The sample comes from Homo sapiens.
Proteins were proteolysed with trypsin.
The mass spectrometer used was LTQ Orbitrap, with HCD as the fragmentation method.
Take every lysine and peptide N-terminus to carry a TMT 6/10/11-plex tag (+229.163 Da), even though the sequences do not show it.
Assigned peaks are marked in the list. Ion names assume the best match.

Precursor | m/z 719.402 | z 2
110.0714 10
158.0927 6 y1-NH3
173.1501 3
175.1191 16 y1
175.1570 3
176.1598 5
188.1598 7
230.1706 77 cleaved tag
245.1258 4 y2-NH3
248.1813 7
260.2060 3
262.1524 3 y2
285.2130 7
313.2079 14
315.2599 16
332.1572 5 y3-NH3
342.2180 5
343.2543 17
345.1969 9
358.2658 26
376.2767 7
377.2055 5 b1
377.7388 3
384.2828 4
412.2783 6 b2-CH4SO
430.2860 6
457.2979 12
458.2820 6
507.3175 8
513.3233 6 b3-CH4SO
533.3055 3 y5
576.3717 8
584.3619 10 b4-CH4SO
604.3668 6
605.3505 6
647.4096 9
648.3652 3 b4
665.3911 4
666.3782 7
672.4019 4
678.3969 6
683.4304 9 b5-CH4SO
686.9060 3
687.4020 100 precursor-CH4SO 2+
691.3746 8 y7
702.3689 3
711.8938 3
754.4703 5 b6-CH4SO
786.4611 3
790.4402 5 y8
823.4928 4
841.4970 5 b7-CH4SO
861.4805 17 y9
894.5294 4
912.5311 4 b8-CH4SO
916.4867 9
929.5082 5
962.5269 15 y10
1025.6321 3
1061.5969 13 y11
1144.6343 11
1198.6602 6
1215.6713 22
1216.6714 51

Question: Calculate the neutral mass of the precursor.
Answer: A neutral mass of 1436.789 Da follows from (m/z − 1.00728) × 2.

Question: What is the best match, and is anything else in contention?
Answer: M(+15.99)VTAVASALSSR [confident, 99%]